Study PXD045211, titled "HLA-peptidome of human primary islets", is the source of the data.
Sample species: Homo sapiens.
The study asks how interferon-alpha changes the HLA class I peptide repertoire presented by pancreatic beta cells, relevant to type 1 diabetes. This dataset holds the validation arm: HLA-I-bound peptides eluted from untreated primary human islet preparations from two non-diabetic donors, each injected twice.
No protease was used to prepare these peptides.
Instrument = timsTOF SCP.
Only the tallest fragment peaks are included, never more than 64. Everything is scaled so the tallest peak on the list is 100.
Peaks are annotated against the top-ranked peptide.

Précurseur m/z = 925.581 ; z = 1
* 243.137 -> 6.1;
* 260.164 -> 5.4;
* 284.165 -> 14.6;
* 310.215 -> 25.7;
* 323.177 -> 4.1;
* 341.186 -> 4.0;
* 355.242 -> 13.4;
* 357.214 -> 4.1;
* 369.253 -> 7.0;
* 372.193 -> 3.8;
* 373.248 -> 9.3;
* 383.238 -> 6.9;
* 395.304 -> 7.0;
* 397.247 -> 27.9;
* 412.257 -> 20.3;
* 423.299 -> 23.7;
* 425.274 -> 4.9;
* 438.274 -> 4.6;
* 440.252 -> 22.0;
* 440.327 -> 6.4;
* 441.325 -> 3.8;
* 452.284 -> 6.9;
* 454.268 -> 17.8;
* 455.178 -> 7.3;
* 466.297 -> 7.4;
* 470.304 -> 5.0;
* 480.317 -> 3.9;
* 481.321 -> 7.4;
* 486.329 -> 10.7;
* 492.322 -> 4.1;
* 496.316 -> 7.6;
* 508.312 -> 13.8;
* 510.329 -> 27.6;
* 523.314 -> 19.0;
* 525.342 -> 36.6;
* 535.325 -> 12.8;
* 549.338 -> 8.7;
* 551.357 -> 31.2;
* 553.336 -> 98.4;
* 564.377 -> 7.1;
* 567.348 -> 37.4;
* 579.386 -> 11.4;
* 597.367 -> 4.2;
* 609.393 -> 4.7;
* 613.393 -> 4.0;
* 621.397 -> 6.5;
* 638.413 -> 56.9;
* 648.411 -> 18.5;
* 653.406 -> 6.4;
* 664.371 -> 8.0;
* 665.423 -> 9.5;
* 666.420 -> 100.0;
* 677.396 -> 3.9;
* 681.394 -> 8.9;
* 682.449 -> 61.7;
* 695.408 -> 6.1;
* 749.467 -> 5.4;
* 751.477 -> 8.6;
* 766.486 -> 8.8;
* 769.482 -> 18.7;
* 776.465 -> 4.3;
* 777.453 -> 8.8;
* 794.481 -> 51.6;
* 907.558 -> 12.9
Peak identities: y2+ at 260.164 | y3+ at 373.248 | y4+ at 486.329 | y6+ at 682.449 | y7+ at 769.482 | b4+ at 341.186 | b5+ at 440.252 | b6+ at 553.336 | b7+ at 666.420 | b8+ at 794.481 | y6-NH3+ at 665.423 | y7-H2O+ at 751.477 | b4-H2O+ at 323.177 | b6-H2O+ at 535.325 | b7-H2O+ at 648.411 | b8-H2O+ at 776.465 | b8-NH3+ at 777.453 | a5+ at 412.257 | a6+ at 525.342 | a8+ at 766.486 | p-H2O+ at 907.558 | int VSP at 284.165 | int PVL at 310.215 | int SPVL at 397.247 | int PVLL at 423.299 | int PVLLQ at 551.357
Proposed sequence: GVSPVLLQL
Posterior probability: 99%
Calculated mass: 924.5644 Da | Matched intensity: 63% | Bonds covered: 7 of 8 | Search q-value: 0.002 | Taxon: Homo sapiens